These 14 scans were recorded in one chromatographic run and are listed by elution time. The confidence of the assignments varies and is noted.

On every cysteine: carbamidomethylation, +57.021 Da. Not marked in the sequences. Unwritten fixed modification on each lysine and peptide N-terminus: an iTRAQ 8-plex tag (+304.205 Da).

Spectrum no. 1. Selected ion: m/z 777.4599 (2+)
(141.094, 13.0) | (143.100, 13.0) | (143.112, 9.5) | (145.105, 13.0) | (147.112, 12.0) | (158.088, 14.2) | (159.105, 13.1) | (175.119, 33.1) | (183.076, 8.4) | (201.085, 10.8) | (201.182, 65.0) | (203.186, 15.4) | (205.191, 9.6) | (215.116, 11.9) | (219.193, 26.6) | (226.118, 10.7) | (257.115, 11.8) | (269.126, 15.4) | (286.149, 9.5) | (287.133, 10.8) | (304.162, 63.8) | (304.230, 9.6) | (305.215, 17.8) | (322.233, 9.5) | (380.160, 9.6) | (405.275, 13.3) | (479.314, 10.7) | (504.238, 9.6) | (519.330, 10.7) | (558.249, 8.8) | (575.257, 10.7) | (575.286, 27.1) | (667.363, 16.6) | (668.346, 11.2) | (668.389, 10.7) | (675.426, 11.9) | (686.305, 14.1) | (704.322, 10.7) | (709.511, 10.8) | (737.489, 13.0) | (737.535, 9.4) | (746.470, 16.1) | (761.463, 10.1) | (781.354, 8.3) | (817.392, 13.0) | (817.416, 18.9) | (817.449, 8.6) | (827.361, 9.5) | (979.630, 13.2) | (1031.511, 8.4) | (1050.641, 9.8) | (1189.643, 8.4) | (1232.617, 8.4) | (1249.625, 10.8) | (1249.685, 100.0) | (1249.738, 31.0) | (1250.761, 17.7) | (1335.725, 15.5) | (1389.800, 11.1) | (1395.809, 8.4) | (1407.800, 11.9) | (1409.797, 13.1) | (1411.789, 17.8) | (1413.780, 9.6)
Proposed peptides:
#1 KLEAAEER (99%)
Annotation:
175.119  y1
286.149  y2-18
287.133  y2-17
304.162  y2
305.215  intact tag
504.238  y4
558.249  y5-17
575.286  y5
686.305  y6-18
704.322  y6
709.511  a1
817.416  y7
979.630  b3
1250.761  b6

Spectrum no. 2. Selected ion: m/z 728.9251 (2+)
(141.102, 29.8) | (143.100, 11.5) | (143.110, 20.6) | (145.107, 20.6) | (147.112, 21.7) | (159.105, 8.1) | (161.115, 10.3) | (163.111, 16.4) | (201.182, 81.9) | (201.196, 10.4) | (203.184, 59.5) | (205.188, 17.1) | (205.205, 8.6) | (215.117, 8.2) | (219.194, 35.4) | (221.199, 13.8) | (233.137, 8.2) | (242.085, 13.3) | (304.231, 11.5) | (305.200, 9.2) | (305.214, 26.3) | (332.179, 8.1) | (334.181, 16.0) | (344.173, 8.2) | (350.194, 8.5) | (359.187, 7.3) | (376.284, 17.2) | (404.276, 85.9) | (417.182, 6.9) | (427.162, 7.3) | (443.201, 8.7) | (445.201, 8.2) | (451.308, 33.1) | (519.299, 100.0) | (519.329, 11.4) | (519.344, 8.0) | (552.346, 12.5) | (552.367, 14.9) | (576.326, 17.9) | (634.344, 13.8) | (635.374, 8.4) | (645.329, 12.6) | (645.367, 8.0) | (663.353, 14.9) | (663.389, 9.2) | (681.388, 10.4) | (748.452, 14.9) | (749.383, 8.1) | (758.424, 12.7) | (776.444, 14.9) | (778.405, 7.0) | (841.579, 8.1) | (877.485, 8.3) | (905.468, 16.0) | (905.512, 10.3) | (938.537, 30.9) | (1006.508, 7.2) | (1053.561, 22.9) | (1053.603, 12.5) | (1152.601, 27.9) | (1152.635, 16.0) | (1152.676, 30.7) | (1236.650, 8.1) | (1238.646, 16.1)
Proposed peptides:
#1 VDGDALMK (90%)
Annotation:
376.284  a1
404.276  b1
451.308  y1
519.299  b2
576.326  b3
938.537  y6
1006.508  b7
1053.561  y7

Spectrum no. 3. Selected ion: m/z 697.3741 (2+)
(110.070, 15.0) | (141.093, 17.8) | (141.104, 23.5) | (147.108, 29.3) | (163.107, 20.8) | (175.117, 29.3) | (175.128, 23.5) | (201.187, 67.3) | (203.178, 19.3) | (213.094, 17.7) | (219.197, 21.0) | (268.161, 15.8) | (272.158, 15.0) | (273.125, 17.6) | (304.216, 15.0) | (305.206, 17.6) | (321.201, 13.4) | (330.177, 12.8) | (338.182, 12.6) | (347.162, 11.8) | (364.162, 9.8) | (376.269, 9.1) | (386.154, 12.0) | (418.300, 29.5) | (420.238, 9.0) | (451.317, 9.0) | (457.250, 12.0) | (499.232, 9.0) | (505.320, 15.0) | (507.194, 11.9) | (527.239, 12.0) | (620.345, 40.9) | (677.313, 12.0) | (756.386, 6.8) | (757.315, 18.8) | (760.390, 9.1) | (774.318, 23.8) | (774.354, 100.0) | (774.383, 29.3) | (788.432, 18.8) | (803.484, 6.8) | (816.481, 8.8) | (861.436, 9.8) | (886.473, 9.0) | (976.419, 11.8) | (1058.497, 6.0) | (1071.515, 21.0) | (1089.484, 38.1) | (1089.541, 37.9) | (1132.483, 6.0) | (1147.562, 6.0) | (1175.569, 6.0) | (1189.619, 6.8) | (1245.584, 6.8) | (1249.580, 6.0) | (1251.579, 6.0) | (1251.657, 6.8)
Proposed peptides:
#1 LSDPAVCGDR (99%)
Annotation:
175.117  y1
268.161  internal-PAV
347.162  y3
418.300  b1
505.320  b2
507.194  y4
620.345  b3
677.313  y6
757.315  y7-17
774.354  y7
788.432  b5
976.419  y9

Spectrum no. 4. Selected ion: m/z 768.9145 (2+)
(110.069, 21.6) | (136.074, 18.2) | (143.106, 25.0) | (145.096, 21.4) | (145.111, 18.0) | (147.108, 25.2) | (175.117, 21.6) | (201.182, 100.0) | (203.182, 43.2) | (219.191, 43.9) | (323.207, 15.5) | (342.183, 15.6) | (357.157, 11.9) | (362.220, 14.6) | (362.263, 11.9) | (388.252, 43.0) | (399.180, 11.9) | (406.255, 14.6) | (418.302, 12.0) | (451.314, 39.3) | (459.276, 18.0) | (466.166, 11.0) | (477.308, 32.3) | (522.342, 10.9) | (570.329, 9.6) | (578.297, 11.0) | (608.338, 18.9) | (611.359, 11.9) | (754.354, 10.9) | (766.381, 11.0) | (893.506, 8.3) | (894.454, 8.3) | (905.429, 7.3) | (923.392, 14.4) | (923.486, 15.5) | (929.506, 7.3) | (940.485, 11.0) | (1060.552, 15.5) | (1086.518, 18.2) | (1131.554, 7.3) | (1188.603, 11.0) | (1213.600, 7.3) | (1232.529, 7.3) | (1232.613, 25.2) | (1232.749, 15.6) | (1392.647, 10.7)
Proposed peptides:
#1 TAMGEEYK (75%)
#2 none of these (25%)
Annotation:
136.074  imm Y
406.255  b1
451.314  y1
459.276  b2-18
608.338  b3
905.429  b6-18
929.506  y5
1086.518  b7
1131.554  y7

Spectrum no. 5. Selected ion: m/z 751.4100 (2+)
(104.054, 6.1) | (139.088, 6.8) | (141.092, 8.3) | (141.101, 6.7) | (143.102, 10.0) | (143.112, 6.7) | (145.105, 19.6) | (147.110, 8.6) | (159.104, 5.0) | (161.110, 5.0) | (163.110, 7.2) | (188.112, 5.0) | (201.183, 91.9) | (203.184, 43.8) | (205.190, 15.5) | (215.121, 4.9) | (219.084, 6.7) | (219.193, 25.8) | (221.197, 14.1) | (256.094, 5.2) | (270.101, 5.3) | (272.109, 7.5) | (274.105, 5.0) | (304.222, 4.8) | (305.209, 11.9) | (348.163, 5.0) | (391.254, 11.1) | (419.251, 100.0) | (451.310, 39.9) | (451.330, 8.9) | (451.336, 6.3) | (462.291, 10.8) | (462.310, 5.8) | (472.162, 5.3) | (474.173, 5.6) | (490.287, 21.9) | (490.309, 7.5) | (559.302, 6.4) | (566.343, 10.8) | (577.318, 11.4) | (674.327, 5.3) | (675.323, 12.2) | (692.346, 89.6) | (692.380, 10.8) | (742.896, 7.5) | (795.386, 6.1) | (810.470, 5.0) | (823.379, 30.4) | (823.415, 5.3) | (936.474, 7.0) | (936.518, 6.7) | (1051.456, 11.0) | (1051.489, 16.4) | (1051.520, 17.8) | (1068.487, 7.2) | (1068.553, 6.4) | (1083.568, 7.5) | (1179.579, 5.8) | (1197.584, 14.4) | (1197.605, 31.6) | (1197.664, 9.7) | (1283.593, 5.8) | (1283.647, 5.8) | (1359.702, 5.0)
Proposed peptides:
#1 NASDMIDK (99%)
Annotation:
104.054  imm M
305.209  intact tag
391.254  a1
419.251  b1
451.310  y1
462.291  a2
490.287  b2
559.302  b3-18
566.343  y2
577.318  b3
674.327  b4-18
675.323  b4-17
692.346  b4
742.896  prec-17^2
795.386  a5
810.470  y4
823.379  b5
936.474  b6
1051.489  b7
1083.568  y7

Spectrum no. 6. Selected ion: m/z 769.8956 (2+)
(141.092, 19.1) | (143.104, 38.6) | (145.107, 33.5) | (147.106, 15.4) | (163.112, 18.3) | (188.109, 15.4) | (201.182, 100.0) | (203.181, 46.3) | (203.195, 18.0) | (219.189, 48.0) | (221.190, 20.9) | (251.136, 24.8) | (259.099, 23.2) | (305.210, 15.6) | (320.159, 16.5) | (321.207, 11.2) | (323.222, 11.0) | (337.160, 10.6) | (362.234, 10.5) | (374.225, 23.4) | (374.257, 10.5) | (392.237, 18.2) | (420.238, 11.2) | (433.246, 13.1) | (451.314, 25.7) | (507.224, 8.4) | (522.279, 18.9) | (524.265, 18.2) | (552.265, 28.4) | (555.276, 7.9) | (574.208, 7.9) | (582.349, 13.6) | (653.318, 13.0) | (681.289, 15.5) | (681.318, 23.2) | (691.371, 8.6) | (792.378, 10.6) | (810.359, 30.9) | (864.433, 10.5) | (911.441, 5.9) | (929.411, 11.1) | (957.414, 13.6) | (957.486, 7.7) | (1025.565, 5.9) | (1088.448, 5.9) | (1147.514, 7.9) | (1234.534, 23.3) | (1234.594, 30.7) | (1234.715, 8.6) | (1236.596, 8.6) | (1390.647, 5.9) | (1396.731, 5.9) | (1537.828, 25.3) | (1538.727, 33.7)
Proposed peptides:
#1 SCEEFMK (99%)
Annotation:
305.210  intact tag
392.237  b1
451.314  y1
524.265  a2
552.265  b2
582.349  y2
653.318  a3
681.318  b3
810.359  b4
957.414  b5
1088.448  b6
1147.514  y6

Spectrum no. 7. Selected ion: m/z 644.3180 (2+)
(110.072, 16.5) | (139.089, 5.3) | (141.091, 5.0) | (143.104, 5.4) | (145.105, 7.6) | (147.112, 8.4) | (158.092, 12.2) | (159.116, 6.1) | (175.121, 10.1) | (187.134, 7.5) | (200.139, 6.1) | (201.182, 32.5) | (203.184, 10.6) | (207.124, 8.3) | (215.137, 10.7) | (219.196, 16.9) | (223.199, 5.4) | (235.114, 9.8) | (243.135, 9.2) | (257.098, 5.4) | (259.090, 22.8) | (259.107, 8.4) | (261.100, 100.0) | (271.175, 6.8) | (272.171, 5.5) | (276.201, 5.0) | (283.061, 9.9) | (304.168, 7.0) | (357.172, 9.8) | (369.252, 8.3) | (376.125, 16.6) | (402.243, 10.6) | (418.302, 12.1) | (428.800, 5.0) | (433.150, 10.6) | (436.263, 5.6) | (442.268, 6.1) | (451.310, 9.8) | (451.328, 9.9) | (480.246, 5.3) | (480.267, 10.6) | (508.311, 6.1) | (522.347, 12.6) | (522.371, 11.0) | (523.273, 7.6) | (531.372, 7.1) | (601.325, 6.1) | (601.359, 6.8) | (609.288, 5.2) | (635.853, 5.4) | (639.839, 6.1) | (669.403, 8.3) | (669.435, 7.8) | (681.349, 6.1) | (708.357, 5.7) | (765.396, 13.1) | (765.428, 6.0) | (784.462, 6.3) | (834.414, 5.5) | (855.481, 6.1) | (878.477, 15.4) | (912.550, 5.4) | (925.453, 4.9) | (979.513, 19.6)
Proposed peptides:
#1 VGSCGFNSR (90%)
Annotation:
158.092  y1-17
175.121  y1
523.273  y4
708.357  b4
765.396  b5

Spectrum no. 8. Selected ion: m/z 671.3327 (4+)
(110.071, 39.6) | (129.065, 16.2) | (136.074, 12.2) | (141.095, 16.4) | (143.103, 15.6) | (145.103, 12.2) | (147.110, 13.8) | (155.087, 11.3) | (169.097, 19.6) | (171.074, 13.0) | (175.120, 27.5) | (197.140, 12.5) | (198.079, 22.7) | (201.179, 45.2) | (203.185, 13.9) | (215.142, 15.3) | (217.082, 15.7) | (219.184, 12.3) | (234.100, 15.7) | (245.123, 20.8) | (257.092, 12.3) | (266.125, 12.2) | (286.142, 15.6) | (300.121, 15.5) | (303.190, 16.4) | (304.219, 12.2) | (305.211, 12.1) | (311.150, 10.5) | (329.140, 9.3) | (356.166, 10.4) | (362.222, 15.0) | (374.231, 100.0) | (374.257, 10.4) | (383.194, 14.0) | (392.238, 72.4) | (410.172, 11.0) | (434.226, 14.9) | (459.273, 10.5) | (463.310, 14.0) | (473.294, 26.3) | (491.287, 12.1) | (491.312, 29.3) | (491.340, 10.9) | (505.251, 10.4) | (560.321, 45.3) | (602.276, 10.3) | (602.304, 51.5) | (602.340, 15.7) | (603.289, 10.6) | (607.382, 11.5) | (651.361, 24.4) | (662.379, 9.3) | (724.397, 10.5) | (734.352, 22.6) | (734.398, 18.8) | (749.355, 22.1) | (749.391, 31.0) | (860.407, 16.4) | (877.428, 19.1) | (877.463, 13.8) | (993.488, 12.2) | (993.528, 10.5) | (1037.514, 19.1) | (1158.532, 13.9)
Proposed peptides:
#1 SVCTLQITDTTGSHQFPAMQR (90%)
Annotation:
110.071  imm H
175.120  y1
305.211  intact tag
392.238  b1
463.310  a2
473.294  b2-18
491.312  b2
505.251  y4
602.304  y5
860.407  y7-17
877.428  y7
993.528  b6
1158.532  y10

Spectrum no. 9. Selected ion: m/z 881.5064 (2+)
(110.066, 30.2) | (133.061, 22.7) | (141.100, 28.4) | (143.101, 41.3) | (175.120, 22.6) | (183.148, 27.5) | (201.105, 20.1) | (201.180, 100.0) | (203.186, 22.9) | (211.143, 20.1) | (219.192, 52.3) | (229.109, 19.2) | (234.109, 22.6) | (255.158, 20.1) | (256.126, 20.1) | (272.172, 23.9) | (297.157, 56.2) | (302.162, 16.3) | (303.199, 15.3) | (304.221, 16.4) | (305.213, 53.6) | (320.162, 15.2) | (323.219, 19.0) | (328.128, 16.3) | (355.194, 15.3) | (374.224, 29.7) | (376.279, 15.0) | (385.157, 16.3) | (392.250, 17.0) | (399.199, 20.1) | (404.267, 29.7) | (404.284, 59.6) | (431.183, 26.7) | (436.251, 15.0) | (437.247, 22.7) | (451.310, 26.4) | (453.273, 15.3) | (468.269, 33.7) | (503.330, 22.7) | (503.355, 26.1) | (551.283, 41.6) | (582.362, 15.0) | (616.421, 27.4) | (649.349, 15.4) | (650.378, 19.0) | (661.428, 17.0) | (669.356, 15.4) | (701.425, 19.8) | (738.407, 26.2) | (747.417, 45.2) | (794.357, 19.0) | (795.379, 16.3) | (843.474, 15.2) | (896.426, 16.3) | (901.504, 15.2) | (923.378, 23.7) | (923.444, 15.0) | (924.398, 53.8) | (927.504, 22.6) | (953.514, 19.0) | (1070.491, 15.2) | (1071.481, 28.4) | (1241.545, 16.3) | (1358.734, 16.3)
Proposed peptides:
#1 VVLWGSDYSK (90%)
Annotation:
305.213  intact tag
376.279  a1
404.284  b1
451.310  y1
503.355  b2
701.425  y3
1358.734  y9

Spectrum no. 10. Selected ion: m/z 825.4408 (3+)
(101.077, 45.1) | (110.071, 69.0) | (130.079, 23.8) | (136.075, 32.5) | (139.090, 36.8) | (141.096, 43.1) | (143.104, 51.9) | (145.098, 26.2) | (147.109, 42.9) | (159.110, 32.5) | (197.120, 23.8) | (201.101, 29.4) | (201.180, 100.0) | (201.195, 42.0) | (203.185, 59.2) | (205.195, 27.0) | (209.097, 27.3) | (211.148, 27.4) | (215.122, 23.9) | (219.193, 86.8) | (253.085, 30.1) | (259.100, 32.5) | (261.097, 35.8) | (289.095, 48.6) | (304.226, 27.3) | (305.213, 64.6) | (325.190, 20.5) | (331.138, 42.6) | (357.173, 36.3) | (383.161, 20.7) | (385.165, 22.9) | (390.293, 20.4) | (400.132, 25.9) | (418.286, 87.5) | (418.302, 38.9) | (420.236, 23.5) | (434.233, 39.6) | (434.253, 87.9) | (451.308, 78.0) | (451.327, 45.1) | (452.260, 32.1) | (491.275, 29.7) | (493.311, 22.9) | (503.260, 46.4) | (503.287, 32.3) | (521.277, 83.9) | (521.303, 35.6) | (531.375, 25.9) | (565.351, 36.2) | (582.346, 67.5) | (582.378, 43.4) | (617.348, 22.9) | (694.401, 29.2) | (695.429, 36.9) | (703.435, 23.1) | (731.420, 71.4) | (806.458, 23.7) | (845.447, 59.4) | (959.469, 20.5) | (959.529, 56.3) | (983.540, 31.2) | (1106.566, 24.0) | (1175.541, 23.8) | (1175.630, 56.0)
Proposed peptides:
#1 ESPLNNFSVAQCQLMK (90%)
Annotation:
305.213  intact tag
434.253  b1
451.327  y1
521.277  b2
582.346  y2
695.429  y3
731.420  b4
806.458  y4-17
845.447  b5
983.540  y5
1106.566  b7

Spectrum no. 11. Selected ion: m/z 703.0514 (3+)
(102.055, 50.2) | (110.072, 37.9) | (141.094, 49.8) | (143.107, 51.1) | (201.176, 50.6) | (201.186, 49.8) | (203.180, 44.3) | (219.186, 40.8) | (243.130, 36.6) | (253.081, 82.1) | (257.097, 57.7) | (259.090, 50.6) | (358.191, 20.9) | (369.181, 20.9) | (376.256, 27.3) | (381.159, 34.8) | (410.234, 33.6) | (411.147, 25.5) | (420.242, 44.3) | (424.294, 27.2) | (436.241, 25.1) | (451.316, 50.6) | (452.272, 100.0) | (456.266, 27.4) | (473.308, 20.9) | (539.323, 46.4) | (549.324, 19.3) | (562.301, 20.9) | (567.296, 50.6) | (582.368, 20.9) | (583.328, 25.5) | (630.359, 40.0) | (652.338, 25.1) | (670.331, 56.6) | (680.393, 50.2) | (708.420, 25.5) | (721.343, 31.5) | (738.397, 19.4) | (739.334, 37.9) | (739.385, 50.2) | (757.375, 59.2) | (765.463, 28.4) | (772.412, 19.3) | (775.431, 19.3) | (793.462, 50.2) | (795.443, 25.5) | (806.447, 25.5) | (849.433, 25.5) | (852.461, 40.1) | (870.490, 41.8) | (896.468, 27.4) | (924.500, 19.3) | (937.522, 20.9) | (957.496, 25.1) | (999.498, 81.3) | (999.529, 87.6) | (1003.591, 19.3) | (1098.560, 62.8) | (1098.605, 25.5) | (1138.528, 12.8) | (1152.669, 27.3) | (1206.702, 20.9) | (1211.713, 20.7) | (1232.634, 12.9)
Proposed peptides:
#1 FMSSIEVITSQEK (99%)
Annotation:
102.055  imm E
424.294  a1
451.316  y1
452.272  b1
583.328  b2
652.338  b3-18
708.420  y3
739.385  b4-18
757.375  b4
795.443  y4
852.461  b5-18
999.498  b6
1098.560  b7

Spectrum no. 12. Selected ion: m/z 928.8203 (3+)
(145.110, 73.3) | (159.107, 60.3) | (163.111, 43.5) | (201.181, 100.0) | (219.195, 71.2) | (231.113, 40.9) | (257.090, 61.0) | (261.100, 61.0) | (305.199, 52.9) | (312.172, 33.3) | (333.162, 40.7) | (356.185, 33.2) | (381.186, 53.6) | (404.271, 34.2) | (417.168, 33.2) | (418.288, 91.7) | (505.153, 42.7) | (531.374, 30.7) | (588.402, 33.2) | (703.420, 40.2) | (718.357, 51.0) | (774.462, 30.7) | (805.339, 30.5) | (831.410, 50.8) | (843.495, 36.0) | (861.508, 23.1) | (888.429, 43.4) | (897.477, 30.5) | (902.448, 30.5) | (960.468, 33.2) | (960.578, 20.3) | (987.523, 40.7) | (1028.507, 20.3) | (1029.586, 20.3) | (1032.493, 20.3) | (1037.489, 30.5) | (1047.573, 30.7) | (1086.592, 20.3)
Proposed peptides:
#1 LLGDASVSFTENCVVGIQANTER (90%)
Annotation:
531.374  b2
588.402  b3
703.420  b4
718.357  y6
774.462  b5
843.495  b6-18
861.508  b6
960.578  b7
987.523  y9
1029.586  b8-18
1032.493  y19-18^2
1086.592  y10

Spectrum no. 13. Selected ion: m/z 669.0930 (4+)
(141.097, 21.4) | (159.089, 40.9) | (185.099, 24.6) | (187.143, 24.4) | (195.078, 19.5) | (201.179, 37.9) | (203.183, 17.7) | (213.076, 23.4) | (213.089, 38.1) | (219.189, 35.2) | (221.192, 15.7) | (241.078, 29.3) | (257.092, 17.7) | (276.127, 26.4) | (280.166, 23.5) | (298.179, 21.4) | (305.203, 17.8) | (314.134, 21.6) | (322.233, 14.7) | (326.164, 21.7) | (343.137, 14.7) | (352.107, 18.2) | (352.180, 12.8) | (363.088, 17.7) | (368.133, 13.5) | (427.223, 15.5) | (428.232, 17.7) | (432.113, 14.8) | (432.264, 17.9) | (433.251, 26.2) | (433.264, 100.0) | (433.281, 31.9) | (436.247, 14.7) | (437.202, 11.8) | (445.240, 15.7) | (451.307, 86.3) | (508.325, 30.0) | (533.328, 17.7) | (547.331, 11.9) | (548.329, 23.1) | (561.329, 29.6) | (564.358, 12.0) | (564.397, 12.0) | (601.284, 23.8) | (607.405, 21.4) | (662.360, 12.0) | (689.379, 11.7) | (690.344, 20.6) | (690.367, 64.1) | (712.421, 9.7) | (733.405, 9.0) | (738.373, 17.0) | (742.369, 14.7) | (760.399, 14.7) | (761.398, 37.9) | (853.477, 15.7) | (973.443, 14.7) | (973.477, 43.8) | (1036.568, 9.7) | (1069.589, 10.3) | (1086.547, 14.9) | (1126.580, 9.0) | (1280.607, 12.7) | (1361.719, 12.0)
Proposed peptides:
#1 QQEAPDLFQWLCSDSLK (99%)
Annotation:
159.089  imm W
433.264  b1
451.307  y1
533.328  a2
561.329  b2
564.397  y2
662.360  a3
690.367  b3
733.405  a4
761.398  b4
853.477  y5
973.477  b6
1086.547  b7
1126.580  y7
1361.719  b9

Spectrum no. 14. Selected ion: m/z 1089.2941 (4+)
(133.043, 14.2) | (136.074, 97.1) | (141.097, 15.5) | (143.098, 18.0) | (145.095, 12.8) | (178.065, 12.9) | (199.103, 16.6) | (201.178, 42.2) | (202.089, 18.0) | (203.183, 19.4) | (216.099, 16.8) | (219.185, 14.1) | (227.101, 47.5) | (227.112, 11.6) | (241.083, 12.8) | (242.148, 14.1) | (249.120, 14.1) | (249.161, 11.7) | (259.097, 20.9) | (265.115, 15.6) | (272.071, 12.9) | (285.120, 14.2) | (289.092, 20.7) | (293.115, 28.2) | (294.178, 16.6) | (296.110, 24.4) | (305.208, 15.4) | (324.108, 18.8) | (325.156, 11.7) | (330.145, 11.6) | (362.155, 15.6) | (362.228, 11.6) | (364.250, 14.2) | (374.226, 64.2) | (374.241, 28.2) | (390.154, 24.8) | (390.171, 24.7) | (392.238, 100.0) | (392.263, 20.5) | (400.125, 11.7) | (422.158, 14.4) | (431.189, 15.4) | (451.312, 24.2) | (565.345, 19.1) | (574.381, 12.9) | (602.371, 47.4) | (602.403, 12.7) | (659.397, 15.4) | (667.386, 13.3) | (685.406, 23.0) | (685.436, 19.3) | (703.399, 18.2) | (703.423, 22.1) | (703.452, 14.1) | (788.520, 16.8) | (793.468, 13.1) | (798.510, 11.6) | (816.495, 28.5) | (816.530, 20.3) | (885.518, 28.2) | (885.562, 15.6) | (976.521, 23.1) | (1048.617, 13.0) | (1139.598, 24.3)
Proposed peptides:
#1 SPLTICYPEYAGSNTYEEAAAYIQCQFEDLNK (60%)
#2 none of these (40%)
Annotation:
133.043  imm C(cam)
136.074  imm Y
305.208  intact tag
364.250  a1
392.238  b1
451.312  y1
565.345  y2
574.381  a3
602.371  b3
685.406  b4-18
703.423  b4
793.468  y4
798.510  b5-18
816.495  b5
976.521  b6
1139.598  b7

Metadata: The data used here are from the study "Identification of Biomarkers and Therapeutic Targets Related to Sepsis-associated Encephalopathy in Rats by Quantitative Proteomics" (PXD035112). Sample: Rattus norvegicus. The sample: strain: Sprague-Dawley; material: whole brain tissue; time: 24 h after surgery; mixed groups: cecal ligation and puncture sepsis and sham surgery. Protease: trypsin. Data were collected on TripleTOF 5600.